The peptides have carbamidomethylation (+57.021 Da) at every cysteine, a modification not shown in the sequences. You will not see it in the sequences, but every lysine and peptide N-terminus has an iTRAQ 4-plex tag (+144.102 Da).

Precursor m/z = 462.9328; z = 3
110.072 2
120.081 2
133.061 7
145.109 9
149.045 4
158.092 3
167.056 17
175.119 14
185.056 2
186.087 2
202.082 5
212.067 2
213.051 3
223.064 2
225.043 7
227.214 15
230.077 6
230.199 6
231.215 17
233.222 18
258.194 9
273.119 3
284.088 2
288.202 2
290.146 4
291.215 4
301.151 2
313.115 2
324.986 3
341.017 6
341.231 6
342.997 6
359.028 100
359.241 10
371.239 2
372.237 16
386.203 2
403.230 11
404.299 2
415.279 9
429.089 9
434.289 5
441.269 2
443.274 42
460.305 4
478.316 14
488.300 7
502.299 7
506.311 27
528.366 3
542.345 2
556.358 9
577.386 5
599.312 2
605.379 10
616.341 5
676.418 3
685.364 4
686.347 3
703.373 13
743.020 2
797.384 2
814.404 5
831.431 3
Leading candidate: INALQSNVLDR (prob. 0.99)
Mods: only the fixed ones; Mass error: +1.2 ppm; Source protein: Type IV pilus assembly protein C (tfpC, Q5F8J0); Residues: 146-156
Identified fragments: 145.109 tag ion, 158.092 y1-17, 175.119 y1, 230.199 a1, 258.194 b1, 273.119 y2-17, 290.146 y2, 301.151 internal-SNV, 372.237 b2, 386.203 y3-17, 403.230 y3, 415.279 a3, 443.274 b3, 502.299 y4, 528.366 a4, 556.358 b4, 599.312 y5-17, 616.341 y5, 685.364 y6-18, 686.347 y6-17, 703.373 y6, 814.404 y7-17, 831.431 y7

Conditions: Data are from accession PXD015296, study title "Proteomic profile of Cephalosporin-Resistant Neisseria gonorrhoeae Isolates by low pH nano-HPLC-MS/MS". The sample derives from Neisseria gonorrhoeae. Sample details: material: cells; medium: GC agar; time: 20 h growth; extract: whole-cell lysate, tryptic peptides; itraq channels: reference strain ATCC 49226 (114) and three cephalosporin-resistant clinical isolates (115, 116, 117). The sample was digested using trypsin. The data come from Q Exactive.